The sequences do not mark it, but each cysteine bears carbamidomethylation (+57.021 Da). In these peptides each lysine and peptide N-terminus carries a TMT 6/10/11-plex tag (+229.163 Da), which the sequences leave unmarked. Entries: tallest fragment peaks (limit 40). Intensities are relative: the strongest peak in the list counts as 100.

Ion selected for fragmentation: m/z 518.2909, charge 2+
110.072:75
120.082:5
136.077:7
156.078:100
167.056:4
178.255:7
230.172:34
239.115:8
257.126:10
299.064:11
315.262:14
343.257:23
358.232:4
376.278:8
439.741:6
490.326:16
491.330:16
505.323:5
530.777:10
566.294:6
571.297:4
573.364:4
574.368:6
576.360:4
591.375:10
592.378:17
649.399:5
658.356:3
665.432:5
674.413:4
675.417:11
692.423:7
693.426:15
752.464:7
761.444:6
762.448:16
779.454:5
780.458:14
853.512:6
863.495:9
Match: IFTTSTH (firm)
Modifications: only the fixed ones; Elemental formula: C44[13C]4H75N10[15N]O14; Calculated monoisotopic mass: 1034.5600 Da; Matched intensity: 61%; Cleavages seen: 6 of 6; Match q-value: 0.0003; Protein match: DNA gyrase subunit A (gyrA, B8FXX1); Location: 549-555; Species: Desulfitobacterium hafniense; Neutral mass: 1034.567 Da; Residues whose order the peaks leave open: none
What each peak is: 156.078 = y1, 110.072 = H immonium, 230.172 = cleaved tag, 343.257 = b1, 490.326 = b2, 315.262 = a1, 257.126 = y2, 591.375 = b3, 239.115 = y2-H2O, 692.423 = b4, 761.444 = b5-H2O, 120.082 = F immonium, 779.454 = b5, 674.413 = b4-H2O, 573.364 = b3-H2O

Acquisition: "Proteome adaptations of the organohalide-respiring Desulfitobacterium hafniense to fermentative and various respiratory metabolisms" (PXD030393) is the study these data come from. The sample was prepared from Desulfitobacterium hafniense DCB-2. The sample: strain: DCB-2; material: cells; extract: OFF-Gel peptide fraction; fraction: 10. Cleaved with trypsin. Fragment spectra were generated by HCD and measured on Orbitrap Fusion Lumos.